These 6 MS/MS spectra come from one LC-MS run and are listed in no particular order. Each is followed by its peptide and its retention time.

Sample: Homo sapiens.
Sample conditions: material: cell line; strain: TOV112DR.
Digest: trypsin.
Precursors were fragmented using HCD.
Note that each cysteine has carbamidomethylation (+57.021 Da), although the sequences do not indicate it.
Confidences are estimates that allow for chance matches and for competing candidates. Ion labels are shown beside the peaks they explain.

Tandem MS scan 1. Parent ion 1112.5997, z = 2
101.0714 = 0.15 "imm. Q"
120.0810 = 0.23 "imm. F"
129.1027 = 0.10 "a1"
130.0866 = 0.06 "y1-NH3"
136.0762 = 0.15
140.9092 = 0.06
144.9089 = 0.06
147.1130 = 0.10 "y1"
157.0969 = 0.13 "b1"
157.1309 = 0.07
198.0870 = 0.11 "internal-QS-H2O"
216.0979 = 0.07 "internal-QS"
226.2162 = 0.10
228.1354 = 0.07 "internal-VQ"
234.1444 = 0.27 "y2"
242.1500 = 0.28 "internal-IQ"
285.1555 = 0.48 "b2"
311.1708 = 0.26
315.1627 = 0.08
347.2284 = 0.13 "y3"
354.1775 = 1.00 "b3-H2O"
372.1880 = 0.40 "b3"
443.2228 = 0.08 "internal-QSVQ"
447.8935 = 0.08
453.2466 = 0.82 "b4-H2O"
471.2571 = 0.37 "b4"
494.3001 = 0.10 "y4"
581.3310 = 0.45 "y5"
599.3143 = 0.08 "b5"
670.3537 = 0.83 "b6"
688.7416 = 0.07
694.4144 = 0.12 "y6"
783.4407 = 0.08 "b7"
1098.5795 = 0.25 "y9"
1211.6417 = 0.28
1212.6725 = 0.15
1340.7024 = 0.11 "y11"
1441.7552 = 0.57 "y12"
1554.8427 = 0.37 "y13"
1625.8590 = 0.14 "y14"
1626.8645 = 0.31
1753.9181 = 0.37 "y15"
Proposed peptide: [Carbamyl]-LQSVQALTEIQEFISFISK (0.99)
Elution time: 259.3 minutes

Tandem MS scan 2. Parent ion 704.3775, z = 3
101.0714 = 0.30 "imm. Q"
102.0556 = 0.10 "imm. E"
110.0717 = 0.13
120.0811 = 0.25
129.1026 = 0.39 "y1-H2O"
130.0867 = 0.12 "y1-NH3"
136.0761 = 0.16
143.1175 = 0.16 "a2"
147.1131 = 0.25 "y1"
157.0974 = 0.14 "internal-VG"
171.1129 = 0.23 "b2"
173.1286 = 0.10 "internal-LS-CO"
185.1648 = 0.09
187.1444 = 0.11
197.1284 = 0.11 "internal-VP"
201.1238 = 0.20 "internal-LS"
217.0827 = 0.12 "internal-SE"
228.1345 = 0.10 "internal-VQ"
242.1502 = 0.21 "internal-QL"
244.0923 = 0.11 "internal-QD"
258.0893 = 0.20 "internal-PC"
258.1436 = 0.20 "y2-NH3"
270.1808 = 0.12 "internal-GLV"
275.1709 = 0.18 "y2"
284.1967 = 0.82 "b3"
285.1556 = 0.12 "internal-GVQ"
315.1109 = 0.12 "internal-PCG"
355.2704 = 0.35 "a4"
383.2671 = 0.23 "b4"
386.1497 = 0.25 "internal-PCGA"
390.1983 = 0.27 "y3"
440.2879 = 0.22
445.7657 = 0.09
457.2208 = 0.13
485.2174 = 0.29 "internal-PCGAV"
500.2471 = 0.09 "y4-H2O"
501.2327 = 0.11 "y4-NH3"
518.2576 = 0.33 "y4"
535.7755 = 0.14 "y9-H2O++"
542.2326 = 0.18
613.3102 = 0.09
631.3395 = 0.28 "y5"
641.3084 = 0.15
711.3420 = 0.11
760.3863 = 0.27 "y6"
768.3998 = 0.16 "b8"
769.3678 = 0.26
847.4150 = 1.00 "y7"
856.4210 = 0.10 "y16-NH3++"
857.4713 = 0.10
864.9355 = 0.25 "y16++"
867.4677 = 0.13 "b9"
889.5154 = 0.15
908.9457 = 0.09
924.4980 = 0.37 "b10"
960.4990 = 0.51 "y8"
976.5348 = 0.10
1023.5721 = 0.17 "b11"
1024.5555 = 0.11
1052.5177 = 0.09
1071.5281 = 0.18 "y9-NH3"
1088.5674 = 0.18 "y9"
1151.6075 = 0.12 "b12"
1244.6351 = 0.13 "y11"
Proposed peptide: LGLVPCGAVGVQLSEIQDQK (0.99)
Elution time: 201.4 minutes

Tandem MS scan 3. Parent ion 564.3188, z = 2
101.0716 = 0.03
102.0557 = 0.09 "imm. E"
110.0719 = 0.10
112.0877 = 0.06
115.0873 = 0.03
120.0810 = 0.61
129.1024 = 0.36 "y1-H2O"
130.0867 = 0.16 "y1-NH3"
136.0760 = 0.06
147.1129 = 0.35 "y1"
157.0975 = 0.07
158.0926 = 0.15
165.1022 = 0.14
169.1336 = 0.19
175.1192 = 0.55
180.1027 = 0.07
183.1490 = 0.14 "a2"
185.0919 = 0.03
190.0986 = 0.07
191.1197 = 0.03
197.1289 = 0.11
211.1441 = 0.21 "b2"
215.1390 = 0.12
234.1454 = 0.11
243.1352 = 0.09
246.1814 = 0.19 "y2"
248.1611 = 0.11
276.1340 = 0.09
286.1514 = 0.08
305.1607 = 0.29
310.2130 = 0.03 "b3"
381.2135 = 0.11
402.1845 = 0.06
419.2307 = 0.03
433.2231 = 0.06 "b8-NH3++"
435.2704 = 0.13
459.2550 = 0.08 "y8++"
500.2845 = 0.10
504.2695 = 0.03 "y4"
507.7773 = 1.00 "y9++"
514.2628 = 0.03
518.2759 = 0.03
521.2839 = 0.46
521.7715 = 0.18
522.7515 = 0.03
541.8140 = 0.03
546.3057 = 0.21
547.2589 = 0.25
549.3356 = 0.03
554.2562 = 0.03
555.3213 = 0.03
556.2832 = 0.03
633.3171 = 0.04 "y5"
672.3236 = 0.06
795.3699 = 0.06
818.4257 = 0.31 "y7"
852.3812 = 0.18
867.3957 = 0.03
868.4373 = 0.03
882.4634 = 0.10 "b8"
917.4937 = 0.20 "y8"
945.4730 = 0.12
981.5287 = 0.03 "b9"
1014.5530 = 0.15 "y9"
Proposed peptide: LPVGKEEEVK (0.90)
Elution time: 42.1 minutes

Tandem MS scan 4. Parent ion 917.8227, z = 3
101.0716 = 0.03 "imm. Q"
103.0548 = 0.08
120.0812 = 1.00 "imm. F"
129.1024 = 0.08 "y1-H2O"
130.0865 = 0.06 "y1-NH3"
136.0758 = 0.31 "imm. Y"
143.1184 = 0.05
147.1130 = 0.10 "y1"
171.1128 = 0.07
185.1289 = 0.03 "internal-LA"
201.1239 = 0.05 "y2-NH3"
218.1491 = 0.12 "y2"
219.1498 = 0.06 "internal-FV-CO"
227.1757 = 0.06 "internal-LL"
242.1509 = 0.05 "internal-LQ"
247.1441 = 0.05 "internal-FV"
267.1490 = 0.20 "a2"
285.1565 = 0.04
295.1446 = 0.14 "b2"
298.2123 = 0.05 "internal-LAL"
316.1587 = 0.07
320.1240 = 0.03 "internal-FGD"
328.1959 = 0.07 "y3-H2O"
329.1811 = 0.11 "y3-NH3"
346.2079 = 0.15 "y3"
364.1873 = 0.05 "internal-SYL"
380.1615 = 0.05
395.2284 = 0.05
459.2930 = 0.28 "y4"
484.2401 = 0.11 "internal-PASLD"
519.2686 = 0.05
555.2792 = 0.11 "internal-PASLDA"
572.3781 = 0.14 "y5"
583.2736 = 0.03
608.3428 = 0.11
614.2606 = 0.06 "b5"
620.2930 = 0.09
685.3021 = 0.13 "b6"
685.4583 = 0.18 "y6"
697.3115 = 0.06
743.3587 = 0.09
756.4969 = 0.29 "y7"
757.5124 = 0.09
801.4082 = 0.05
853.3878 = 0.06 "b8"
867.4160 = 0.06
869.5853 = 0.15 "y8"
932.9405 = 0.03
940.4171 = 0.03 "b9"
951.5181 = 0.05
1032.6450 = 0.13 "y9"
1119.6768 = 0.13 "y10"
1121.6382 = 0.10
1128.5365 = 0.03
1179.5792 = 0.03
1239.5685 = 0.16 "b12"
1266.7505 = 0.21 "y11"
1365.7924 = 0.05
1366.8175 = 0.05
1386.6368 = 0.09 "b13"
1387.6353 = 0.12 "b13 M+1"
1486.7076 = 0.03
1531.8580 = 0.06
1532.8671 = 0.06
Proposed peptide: FFFGDAPASLDAFVFSYLALLLQAK (0.99)
Elution time: 259.2 minutes

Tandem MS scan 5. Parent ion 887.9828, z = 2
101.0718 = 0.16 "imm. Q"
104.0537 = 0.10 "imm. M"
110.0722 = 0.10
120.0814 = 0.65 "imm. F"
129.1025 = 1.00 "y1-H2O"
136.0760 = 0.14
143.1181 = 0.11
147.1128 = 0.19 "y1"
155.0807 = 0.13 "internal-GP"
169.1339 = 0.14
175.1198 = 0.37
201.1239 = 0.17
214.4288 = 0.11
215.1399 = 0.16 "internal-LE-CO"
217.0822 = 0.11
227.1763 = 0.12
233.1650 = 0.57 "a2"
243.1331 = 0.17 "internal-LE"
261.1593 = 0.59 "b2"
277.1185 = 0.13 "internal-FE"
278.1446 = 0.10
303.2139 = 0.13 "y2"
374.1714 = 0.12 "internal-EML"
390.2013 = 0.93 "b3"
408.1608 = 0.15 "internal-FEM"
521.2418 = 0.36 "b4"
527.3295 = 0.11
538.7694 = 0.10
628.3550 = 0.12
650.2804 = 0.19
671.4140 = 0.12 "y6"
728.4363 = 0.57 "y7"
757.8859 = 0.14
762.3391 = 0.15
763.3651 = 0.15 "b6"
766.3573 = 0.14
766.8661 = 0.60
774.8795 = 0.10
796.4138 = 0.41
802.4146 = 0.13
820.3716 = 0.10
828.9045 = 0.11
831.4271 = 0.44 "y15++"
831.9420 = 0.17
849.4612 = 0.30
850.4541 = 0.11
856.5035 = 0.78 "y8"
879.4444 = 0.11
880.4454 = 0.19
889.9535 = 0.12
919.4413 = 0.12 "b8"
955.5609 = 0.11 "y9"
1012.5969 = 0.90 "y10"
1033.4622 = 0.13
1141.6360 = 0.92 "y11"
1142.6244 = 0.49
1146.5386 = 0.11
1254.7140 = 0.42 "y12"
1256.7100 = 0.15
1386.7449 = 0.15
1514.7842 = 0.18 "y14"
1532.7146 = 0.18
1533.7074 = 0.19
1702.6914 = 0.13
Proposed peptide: IFEMLEGVQGPTAVRK (0.99)
Elution time: 160.2 minutes

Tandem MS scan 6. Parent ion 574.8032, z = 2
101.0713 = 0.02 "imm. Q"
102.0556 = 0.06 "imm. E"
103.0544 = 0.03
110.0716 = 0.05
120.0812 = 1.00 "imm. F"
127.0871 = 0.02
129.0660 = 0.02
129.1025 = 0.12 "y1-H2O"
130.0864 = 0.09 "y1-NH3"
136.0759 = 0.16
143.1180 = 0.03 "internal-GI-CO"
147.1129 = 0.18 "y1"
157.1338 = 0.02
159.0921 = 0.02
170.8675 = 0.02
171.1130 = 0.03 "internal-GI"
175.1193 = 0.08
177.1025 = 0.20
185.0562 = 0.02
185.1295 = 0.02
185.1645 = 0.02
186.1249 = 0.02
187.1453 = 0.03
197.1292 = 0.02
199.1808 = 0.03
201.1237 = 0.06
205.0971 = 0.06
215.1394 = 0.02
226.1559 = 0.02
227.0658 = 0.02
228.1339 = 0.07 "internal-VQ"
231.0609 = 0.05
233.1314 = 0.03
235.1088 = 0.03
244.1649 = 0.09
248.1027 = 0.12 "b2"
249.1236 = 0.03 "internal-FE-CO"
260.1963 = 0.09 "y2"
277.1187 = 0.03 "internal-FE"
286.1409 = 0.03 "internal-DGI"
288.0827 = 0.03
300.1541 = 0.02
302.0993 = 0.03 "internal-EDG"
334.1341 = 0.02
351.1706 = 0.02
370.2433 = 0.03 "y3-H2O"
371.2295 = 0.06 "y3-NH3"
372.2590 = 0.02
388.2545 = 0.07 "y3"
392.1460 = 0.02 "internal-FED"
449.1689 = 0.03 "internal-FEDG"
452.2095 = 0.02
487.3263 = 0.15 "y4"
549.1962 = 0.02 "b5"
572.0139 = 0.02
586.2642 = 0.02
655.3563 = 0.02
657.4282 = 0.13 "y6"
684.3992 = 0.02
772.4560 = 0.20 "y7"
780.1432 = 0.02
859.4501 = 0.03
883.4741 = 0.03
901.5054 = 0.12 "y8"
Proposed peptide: [Carbamyl]-GFEDGIVQLK (0.99)
Elution time: 181.0 minutes